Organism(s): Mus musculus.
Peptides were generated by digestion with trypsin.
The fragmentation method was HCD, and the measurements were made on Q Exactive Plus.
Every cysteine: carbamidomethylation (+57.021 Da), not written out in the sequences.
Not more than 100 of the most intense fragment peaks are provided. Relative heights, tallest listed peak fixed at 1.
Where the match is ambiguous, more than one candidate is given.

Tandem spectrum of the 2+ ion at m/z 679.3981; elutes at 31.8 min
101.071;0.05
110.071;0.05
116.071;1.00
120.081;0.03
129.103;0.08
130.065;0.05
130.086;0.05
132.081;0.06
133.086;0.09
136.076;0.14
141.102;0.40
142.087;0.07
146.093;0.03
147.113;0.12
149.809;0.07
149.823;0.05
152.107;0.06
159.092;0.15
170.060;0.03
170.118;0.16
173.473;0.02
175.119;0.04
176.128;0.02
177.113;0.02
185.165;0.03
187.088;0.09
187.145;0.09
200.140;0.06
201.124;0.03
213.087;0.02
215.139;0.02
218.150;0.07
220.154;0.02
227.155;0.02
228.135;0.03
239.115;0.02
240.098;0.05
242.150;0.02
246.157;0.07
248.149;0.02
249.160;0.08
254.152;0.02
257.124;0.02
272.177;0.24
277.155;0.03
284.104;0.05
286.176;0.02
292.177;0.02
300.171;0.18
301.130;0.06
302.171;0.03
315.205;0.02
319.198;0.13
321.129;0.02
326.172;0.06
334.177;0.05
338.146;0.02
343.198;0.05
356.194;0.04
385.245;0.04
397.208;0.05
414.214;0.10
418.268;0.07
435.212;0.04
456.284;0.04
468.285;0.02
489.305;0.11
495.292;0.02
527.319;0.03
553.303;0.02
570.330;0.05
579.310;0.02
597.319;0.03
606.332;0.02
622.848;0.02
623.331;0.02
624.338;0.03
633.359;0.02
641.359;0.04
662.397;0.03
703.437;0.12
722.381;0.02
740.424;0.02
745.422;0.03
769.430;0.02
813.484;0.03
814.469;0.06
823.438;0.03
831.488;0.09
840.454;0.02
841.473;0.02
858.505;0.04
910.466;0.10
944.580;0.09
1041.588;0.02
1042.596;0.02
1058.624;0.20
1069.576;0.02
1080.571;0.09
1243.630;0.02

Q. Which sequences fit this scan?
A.
1) LWNLQK(hib)AVTAK | 90%

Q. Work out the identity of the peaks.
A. 272.177 is a2, 1058.624 is y9, 300.171 is b2, 159.092 is W immonium, 319.198 is y3, 147.113 is y1, 703.437 is y6, 489.305 is y5, 414.214 is b3, 944.580 is y8, 831.488 is y7, 129.103 is y1-H2O, 218.150 is y2, 418.268 is y4, 814.469 is y7-NH3, 200.140 is y2-H2O, 570.330 is int(NLQK(hib)), 101.071 is Q immonium, 130.086 is y1-NH3, 343.198 is int(AVTA), 385.245 is int(K(hib)AV), 356.194 is int(NLQ), 456.284 is int(LQK(hib)), 302.171 is y3-NH3, 201.124 is y2-NH3, 813.484 is y7-H2O, 527.319 is int(LQK(hib)A), 1042.596 is y9-NH3 iso1, 1041.588 is y9-NH3